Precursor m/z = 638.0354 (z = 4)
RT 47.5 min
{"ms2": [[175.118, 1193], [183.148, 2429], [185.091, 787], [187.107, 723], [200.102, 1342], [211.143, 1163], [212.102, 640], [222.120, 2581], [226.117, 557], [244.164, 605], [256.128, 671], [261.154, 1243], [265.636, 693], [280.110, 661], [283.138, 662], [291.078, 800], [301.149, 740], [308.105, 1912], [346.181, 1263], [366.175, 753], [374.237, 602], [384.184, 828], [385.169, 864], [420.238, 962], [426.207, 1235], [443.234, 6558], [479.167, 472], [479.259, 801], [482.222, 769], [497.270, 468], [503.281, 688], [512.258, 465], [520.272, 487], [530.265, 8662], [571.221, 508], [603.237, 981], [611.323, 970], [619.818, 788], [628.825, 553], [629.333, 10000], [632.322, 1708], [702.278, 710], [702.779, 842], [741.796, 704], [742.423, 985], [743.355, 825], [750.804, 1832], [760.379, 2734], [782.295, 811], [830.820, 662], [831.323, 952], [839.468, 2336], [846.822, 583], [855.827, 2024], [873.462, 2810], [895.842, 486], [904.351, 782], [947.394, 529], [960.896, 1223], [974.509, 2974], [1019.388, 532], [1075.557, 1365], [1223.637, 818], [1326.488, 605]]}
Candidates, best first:
* FC(+57.02)GNENSADGHHPGTEPIVSPGNR (fairly high, 90%)
Elemental formula: C105H157N35O38S | Monoisotopic mass: 2548.1149 Da | Precursor error: -1.0 ppm | Intensity explained: 64% | Backbone bonds with an ion: 10 of 23 | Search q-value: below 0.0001 | Protein: Vitamin K-dependent protein C (LOC115567220, A0A671WK41) | Protein positions: 124-147 | Species: Sparus aurata
Annotated peaks:
m/z 175.118: y1
m/z 183.148: int(PI-CO)
m/z 185.091: int(SP)
m/z 187.107: int(VS)
m/z 211.143: int(PI)
m/z 222.120: y4²⁺
m/z 256.128: int(PGT)
m/z 265.636: y5²⁺
m/z 280.110: a2
m/z 308.105: b2
m/z 346.181: y3
m/z 385.169: int(PGTE)
m/z 420.238: y8²⁺
m/z 426.207: y4-NH3
m/z 443.234: y4
m/z 479.167: b4
m/z 482.222: int(PGTEP)
m/z 512.258: y5-H2O
m/z 530.265: y5
m/z 603.237: b17³⁺
m/z 611.323: y6-H2O
m/z 629.333: y6
m/z 742.423: y7
m/z 782.295: b15-H2O²⁺
m/z 839.468: y8
m/z 846.822: b16-H2O²⁺
m/z 855.827: b16²⁺
m/z 895.842: b17-NH3²⁺
m/z 904.351: b17²⁺
m/z 960.896: b18²⁺
m/z 1223.637: y12
m/z 1326.488: b12

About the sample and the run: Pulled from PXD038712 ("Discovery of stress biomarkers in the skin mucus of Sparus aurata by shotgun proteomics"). The sample was obtained from Sparus aurata. Sample details: material: skin mucus; treatment: hypoxia. The protein sample was treated with trypsin for digestion. The instrument in this experiment was Q Exactive.